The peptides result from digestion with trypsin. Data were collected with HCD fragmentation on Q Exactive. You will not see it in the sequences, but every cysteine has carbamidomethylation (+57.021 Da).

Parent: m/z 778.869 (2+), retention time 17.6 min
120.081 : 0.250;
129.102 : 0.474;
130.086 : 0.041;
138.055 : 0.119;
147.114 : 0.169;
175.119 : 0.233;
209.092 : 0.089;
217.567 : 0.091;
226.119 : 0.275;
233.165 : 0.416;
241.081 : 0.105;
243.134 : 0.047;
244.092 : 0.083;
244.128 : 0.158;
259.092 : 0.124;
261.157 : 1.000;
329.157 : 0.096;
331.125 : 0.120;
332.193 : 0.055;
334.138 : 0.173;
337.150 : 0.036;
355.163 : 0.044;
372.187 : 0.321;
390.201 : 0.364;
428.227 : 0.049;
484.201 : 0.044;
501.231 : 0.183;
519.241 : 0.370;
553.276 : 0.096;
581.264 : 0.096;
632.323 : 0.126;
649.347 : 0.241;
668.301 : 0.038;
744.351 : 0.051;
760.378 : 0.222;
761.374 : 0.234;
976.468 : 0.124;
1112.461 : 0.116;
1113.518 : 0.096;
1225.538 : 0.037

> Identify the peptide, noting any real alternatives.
{"SDQLHSSNENLANK": "99%"}

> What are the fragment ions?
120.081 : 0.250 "?";
129.102 : 0.474 "y1-H2O";
130.086 : 0.041 "y1-NH3";
138.055 : 0.119 "?";
147.114 : 0.169 "y1";
175.119 : 0.233 "?";
209.092 : 0.089 "?";
217.567 : 0.091 "?";
226.119 : 0.275 "?";
233.165 : 0.416 "?";
241.081 : 0.105 "?";
243.134 : 0.047 "?";
244.092 : 0.083 "?";
244.128 : 0.158 "y2-NH3";
259.092 : 0.124 "?";
261.157 : 1.000 "y2";
329.157 : 0.096 "?";
331.125 : 0.120 "b3";
332.193 : 0.055 "y3";
334.138 : 0.173 "?";
337.150 : 0.036 "?";
355.163 : 0.044 "?";
372.187 : 0.321 "?";
390.201 : 0.364 "?";
428.227 : 0.049 "?";
484.201 : 0.044 "?";
501.231 : 0.183 "?";
519.241 : 0.370 "?";
553.276 : 0.096 "a5";
581.264 : 0.096 "b5";
632.323 : 0.126 "?";
649.347 : 0.241 "?";
668.301 : 0.038 "b6";
744.351 : 0.051 "?";
760.378 : 0.222 "?";
761.374 : 0.234 "?";
976.468 : 0.124 "y9";
1112.461 : 0.116 "b10";
1113.518 : 0.096 "y10";
1225.538 : 0.037 "b11"

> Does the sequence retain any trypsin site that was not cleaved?
The peptide contains none.

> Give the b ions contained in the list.
b3, b5, b6, b10 and b11.